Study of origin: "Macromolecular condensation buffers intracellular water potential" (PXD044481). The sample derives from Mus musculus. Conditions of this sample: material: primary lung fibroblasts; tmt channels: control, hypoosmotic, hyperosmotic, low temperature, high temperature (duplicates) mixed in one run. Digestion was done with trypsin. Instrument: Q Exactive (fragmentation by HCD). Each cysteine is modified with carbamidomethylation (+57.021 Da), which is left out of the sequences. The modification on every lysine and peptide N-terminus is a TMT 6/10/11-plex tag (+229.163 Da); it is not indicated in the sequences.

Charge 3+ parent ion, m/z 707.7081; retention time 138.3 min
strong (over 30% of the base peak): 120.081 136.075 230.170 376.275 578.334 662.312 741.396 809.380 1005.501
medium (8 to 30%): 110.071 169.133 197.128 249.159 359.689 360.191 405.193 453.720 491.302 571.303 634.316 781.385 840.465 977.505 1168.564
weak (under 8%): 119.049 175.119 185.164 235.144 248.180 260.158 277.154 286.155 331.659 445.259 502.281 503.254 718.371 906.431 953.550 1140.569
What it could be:
1. SQGCFPVYLVYSDK (prob. 99%)
Mods: only the fixed ones | Formula: C92[13C]8H151N19[15N]2O27S | Bonds covered: 12 of 13 | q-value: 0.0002 | Protein's organism: Mus musculus | Order taken from the database: S1-Q2
Explained peaks: 120.081 (imm F); 136.075 (imm Y); 169.133 (PV-CO internal); 197.128 (PV internal); 230.170 (intact tag); 249.159 (YL-CO internal); 277.154 (YL internal); 360.191 (PVY internal); 376.275 (y1+); 445.259 (b2+); 491.302 (y2+); 502.281 (b3+); 578.334 (y3+); 634.316 (a4+); 662.312 (b4+); 741.396 (y4+); 781.385 (a5+); 809.380 (b5+); 840.465 (y5+); 906.431 (b6+); 953.550 (y6+); 977.505 (a7+); 1005.501 (b7+); 1140.569 (a8+); 1168.564 (b8+)